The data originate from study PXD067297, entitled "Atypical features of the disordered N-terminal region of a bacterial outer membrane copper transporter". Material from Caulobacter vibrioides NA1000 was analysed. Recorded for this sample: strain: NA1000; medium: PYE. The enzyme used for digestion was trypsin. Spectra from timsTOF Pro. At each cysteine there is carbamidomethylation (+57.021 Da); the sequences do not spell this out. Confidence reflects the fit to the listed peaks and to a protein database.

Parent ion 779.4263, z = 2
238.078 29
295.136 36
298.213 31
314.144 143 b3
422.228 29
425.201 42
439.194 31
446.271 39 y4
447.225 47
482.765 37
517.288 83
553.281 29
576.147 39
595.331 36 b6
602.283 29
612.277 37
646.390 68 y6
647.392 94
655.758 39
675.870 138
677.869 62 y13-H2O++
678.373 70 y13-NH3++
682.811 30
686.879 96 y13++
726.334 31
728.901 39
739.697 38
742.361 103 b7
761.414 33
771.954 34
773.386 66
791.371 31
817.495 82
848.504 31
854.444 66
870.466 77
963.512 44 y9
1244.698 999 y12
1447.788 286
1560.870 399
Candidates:
- NAQPALM[+15.9949]AVSLAVTR	60%
Precursor neutral mass: 1556.838 Da